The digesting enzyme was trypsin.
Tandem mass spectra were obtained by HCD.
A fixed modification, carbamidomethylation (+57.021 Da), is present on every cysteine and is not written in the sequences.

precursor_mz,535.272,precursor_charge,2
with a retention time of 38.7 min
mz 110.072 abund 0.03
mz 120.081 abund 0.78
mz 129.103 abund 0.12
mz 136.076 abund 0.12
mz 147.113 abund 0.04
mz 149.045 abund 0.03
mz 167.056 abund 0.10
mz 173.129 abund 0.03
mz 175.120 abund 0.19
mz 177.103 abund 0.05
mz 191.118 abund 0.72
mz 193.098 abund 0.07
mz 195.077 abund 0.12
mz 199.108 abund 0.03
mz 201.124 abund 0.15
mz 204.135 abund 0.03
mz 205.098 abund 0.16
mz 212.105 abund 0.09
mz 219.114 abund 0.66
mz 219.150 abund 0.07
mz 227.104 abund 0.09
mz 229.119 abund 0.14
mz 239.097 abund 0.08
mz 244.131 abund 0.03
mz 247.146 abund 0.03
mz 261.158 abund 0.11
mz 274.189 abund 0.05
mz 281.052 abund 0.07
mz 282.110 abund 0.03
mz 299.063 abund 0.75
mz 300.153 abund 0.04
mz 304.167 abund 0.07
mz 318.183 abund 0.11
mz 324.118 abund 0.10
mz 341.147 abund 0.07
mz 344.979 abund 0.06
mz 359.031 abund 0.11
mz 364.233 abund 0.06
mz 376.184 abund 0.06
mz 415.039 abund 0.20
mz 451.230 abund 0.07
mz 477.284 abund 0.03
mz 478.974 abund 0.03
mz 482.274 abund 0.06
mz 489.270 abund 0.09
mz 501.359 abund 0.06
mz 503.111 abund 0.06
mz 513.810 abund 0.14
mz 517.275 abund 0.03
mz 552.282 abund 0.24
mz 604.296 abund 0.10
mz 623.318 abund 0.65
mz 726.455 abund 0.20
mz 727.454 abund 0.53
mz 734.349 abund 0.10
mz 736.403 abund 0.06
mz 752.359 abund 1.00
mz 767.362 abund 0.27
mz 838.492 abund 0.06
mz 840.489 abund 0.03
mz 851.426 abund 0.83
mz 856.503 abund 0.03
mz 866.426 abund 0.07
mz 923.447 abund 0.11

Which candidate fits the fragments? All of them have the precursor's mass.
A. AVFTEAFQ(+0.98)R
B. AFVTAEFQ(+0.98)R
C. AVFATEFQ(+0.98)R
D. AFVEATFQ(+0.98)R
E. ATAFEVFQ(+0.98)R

Choice D, AFVEATFQ(+0.98)R. Compare the matched b and y ions: 5 for A, 7 for B, 5 for C, 9 for D and 4 for E.

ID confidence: 99%
What each peak is: 120.081 F immonium, 175.120 y1, 191.118 a2, 201.124 VE-28 internal, 219.114 b2, 219.150 FV-28 internal, 229.119 VE internal, 247.146 FV internal, 304.167 y2, 318.183 b3, 451.230 y3, 552.282 y4, 623.318 y5, 734.349 y6-18, 752.359 y6, 851.426 y7